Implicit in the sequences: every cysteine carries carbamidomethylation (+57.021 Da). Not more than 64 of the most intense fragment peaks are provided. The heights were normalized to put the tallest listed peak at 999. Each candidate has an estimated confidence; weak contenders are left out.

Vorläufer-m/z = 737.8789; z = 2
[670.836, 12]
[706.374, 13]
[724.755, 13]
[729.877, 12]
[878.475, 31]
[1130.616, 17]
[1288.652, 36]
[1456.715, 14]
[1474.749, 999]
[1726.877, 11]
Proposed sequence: SVCHLQK(lac)VFER - 35%
Neutral mass: 1473.743 Da
Peaks accounted for: 878.475 y6+; 1288.652 y9+; 1474.749 precursor+

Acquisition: Sample origin: Mus musculus. Sample conditions: material: kidney. Proteins were subjected to digestion with trypsin. Run on timsTOF Pro. Fragments with a clear isotope pattern were recalculated as singly charged ions.